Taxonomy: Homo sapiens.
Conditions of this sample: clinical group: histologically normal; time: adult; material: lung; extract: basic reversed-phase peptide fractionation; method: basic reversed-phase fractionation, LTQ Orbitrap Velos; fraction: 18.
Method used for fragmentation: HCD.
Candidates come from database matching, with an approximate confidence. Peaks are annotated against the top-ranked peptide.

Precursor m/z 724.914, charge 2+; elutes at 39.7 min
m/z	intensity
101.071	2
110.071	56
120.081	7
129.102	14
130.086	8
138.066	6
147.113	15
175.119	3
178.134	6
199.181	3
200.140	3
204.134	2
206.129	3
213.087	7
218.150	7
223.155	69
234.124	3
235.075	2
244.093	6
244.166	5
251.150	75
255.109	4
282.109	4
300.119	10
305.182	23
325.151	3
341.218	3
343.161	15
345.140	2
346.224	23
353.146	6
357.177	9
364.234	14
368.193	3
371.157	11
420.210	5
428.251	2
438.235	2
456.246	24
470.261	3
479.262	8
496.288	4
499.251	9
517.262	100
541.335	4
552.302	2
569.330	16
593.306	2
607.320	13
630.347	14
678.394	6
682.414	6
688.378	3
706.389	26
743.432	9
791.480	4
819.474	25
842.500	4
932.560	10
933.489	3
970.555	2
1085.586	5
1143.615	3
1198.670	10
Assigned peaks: y1 (147.113); y2 (218.150); y3 (305.182); y4 (420.210); y5 (517.262); y6 (630.347); y7 (743.432); y8 (842.500); y9 (970.555); y10 (1085.586); y11 (1198.670); b2 (251.150); b3 (364.234); b4 (479.262); b5 (607.320); b6 (706.389); b7 (819.474); b8 (932.560); y1-H2O (129.102); y1-NH3 (130.086); y2-H2O (200.140); y5-H2O (499.251); b3-H2O (346.224); b6-H2O (688.378); a2 (223.155); a6 (678.394); a7 (791.480); int PD (213.087); int DQ (244.093); int PDS-H2O (282.109); int PDS (300.119); int QVL (341.218); int DQV (343.161); int IDQ (357.177); int PDSA (371.157); int IDQV (456.246); int LIDQ (470.261); imm. Q (101.071); imm. H (110.071)
Leading candidate: HLIDQVLIPDSAK (prob. 99%)
Monoisotopic mass: 1447.8035 Da
Matched intensity: 86%
Cleavages seen: 11 of 12
Protein match: Periostin (POSTN, Q15063)
Location: 359-371
Taxon: Homo sapiens
Measured neutral mass: 1447.813 Da